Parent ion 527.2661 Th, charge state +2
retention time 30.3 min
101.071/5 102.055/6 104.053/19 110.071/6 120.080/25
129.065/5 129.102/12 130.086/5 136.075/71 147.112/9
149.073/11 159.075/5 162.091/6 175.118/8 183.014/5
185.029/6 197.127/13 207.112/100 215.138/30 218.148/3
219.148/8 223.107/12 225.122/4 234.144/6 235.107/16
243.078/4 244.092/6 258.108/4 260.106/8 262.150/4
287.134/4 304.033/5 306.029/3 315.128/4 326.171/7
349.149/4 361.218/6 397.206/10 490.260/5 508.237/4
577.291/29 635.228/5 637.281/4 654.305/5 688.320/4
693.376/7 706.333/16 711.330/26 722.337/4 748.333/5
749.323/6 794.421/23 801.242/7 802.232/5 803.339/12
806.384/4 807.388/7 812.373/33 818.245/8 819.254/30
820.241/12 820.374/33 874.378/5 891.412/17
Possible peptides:
* MQTSTSSLAK, good
Modified residues: none
Chemical formula: C42H76N12O17S
Calculated monoisotopic mass: 1052.5172 Da
Precursor error: +0.4 ppm
Share of listed intensity explained: 12%
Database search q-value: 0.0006
Organism: Vibrio cholerae
Neutral mass: 1052.518 Da
Ion assignments:
794.421,y8
104.053,imm(M)
129.102,y1-H2O
147.112,y1
260.106,b2
693.376,y7
130.086,y1-NH3
101.071,imm(Q)
243.078,b2-NH3
218.148,y2

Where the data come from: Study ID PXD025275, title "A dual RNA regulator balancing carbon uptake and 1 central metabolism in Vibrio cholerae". The sample was prepared from Vibrio cholerae O1 biovar El Tor str. N16961. Experimental condition: material: cell lysate immunoprecipitate; genotype: wild type with empty vector control; treatment: anti-FLAG pull-down; medium: LB; time: mid-log phase. Enzymatic digestion was performed using trypsin. Acquired on Q Exactive Plus with HCD.